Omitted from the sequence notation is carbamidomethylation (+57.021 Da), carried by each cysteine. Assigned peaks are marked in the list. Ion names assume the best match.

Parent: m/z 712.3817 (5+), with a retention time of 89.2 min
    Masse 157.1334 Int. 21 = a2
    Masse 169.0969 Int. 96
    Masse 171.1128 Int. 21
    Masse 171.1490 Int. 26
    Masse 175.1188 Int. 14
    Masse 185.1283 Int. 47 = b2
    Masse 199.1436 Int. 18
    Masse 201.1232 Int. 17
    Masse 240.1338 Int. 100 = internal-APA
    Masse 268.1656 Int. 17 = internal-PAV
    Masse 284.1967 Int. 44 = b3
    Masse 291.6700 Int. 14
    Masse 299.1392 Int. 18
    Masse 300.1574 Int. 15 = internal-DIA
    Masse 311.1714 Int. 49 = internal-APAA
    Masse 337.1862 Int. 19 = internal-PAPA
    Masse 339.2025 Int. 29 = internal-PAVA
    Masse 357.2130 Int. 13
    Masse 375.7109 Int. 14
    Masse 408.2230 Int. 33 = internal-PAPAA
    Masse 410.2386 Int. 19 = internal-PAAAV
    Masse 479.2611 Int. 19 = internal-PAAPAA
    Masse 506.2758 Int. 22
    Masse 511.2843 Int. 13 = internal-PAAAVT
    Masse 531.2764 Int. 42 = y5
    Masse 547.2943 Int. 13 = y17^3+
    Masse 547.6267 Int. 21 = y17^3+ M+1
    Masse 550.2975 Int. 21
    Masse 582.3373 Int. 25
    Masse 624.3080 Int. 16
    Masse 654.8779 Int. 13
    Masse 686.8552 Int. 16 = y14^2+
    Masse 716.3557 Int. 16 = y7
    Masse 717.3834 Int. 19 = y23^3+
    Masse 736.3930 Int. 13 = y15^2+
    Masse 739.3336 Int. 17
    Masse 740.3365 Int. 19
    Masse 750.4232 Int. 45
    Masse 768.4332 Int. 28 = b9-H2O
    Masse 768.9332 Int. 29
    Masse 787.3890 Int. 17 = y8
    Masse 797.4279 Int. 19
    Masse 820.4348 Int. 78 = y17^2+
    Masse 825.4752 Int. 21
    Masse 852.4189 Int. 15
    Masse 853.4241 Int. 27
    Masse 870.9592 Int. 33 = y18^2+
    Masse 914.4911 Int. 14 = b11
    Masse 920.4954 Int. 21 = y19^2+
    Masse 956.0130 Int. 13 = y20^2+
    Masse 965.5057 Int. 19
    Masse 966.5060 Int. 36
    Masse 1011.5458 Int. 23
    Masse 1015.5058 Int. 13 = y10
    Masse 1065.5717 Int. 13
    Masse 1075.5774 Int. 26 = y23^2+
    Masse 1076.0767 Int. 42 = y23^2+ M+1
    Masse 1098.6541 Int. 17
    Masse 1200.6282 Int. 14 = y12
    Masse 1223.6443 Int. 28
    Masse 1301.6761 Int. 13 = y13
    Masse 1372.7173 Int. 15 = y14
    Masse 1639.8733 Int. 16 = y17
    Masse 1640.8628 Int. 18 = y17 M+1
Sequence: LAVISGSASGASPAPAAPAAAVTPAVATGKDIANAPSAEK, 90%
Calculated mass: 3556.8737 Da; Matched intensity: 58%; Backbone bonds with an ion: 16 of 39; Order not shown by the fragments: L1-A2, I4-A11, S12-A17, P18-A20, P24-A25, G29-K30, D31-I32, N34-A35, P36-K40
Probably mixed in: VVGTVLLDGTAYGR [z=2] - 175.1188 (y1), 199.1436 (b2), 357.2130 (b4), 624.3080 (y6), 739.3336 (y7), 852.4189 (y8), 965.5057 (y9)

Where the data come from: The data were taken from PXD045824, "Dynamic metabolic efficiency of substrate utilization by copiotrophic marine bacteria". Species listed for the study: Alteromonas macleodii and Ruegeria pomeroyi DSS-3. Conditions of this sample: strain: DSS-3; material: cells; medium: acetate. The peptides result from digestion with trypsin. The spectra were recorded on Orbitrap Fusion.